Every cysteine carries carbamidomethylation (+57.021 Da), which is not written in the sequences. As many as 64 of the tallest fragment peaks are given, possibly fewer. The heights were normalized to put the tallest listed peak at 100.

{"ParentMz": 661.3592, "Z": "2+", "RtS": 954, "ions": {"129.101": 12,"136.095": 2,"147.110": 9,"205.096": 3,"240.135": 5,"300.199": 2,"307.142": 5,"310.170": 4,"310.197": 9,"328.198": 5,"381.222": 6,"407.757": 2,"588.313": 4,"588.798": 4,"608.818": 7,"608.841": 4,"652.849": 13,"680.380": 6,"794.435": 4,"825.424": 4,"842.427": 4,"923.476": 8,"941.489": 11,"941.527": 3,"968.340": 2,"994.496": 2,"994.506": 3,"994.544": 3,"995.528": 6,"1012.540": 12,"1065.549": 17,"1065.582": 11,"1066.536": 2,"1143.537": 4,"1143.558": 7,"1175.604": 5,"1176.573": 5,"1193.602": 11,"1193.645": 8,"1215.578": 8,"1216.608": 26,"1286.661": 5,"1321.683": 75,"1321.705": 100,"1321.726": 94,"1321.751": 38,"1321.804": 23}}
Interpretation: KQAAENSLVAYK (confidence 99%)
Elemental formula: C58H96N16O19; Theoretical neutral mass: 1320.7038 Da; Precursor error: +0.1 ppm; Share of listed intensity explained: 46%; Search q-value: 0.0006; Neutral mass: 1320.704 Da; Order not shown by the fragments: S7-L8
Assigned peaks: 129.101 (y1-H2O), 147.110 (y1), 240.135 (b2-NH3), 300.199 (a3), 310.170 (y2), 310.197 (b3-H2O), 328.198 (b3), 381.222 (y3), 588.313 (b11++), 588.798 (y11-NH3++), 652.849 (precursor-NH3++), 680.380 (y6), 794.435 (y7), 825.424 (b8-NH3), 842.427 (b8), 923.476 (y8), 941.489 (b9), 994.506 (y9), 994.544 (b10-H2O), 995.528 (b10-NH3), 1012.540 (b10), 1065.549 (y10), 1066.536 (y10 isotope), 1175.604 (b11), 1176.573 (y11-NH3), 1193.602 (y11), 1321.705 (precursor)

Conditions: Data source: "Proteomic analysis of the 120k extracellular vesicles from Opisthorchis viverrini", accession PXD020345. The sample originates from Opisthorchis viverrini. Conditions of this sample: material: 120k extracellular vesicles from adult worm excretory/secretory products; medium: RPMI 1640 with 1% glucose; extract: intravesicular cargo proteins (sonication release); fraction: gel slice 4. The sample was digested using trypsin. The experiment used TripleTOF 6600 as its mass spectrometer.